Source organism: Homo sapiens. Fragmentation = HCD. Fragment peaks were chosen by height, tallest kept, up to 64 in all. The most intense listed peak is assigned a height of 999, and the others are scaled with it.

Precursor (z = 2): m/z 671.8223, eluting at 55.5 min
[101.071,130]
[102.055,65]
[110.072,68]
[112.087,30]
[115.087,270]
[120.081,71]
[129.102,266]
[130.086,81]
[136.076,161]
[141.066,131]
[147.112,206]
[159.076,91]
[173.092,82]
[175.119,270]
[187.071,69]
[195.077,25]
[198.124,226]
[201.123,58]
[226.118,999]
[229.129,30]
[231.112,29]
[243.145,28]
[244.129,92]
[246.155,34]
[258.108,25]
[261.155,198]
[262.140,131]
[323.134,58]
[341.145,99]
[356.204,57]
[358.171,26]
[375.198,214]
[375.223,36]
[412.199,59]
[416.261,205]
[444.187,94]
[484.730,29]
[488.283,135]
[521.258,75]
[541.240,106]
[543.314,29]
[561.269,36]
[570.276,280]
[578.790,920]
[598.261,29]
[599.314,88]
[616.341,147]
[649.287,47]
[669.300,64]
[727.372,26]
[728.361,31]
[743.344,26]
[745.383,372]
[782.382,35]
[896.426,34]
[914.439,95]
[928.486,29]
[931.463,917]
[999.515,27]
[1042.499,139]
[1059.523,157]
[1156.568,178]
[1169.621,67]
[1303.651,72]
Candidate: ADPQWEQLNNK (confidence 99%)
PTMs: none; Precursor error: -1.0 ppm; Matched intensity: 76%; Organism: Homo sapiens
Fragment annotation: int(PQ) 226.118 | y9 2+ 578.790 | y7 931.463 | y6 745.383 | y9-NH3 2+ 570.276 | y1-H2O 129.102 | int(PQ-CO) 198.124 | y3 375.198 | y1 147.112 | y2 261.155 | y9 1156.568 | y8 1059.523 | y5 616.341 | y8-NH3 1042.499 | y4 488.283 | Imm-Q 101.071 | int(PQWE) 541.240 | int(DPQ) 341.145 | y7-NH3 914.439 | int(QWE) 444.187 | y2-NH3 244.129 | a2 159.076 | y5-NH3 599.314 | y1-NH3 130.086 | y8-H2O 2+ 521.258 | b2 187.071 | Imm-E 102.055 | int(PQWEQ) 669.300 | int(PQW) 412.199 | int(PQWEQL) 782.382 | y6-NH3 728.361 | b5 598.261 | y2-H2O 243.145 | y6-H2O 727.372 | y3-NH3 358.171 | int(EQ) 258.108